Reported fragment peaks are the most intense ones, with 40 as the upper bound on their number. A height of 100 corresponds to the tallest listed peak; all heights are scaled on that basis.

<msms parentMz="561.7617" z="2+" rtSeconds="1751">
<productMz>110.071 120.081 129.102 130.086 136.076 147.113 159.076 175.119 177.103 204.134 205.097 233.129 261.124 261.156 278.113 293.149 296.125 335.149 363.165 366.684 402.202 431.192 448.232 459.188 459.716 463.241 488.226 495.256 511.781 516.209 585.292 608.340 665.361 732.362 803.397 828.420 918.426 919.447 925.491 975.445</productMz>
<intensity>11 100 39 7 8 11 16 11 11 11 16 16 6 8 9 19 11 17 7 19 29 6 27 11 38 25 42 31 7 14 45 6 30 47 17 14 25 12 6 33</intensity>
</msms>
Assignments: 175.119 is y1+ | 335.149 is y2+ | 448.232 is y3+ | 585.292 is y4+ | 293.149 is y4++ | 732.362 is y5+ | 366.684 is y5++ | 803.397 is y6+ | 402.202 is y6++ | 918.426 is y7+ | 459.716 is y7++ | 975.445 is y8+ | 488.226 is y8++ | 205.097 is b2+ | 177.103 is a2+ | 110.071 is H immonium | 120.081 is F immonium
Peptide call: FGN(deam)AFHLC(cam)R
How sure: 99%
Formula: C50H71N15O13S
Theoretical neutral mass: 1121.5076 Da
Explained intensity: 62%
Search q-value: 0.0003
Source protein: Pre-mRNA-processing-splicing factor 8 (PRPF8, Q6P2Q9)
Residues: 540-548
Protein's organism: Homo sapiens
Observed mass: 1121.509 Da

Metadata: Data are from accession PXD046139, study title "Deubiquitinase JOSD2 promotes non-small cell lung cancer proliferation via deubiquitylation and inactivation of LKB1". Sample origin: Homo sapiens. Experimental condition: material: cell lysate affinity pull-down. Digestion: trypsin. Instrument: Q Exactive Plus, HCD.